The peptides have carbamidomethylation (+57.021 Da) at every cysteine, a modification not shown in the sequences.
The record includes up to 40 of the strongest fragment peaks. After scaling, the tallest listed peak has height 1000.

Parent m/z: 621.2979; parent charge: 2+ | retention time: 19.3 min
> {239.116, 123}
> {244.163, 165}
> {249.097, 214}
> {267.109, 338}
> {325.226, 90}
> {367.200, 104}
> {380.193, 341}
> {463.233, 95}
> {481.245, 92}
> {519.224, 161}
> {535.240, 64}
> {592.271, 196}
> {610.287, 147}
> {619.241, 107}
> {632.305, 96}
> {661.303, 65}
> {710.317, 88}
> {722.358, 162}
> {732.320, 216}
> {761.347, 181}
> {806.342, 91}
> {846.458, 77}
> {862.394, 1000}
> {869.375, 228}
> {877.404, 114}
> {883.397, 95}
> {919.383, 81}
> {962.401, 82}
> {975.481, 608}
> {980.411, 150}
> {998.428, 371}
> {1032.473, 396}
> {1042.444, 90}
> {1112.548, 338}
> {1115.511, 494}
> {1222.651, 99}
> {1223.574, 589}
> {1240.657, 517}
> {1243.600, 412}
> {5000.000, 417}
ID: EHLTEICDPK
How sure: 90%
Lower-ranked matches: EHITEICDPK - 10%
Modifications: only the fixed ones
Elemental formula: C52H84N14O19S
Calculated monoisotopic mass: 1240.5758 Da
Cleavages seen: 8 of 9
Order not fixed by the main ion series: P9-K10
Peak annotations under the best match: 239.116 a2; 244.163 y2; 249.097 b2-H2O; 267.109 b2; 380.193 b3; 463.233 b4-H2O; 481.245 b4; 519.224 y4; 592.271 b5-H2O; 610.287 b5; 632.305 y5; 761.347 y6; 862.394 y7; 883.397 b7; 975.481 y8; 980.411 b8-H2O; 998.428 b8; 1112.548 y9

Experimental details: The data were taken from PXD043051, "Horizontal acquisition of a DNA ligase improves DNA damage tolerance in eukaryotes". The sample under study is from Adineta vaga. The sample: material: whole animal soluble protein extract. Protein digestion was performed with trypsin. What were the spectra measured on? timsTOF Pro.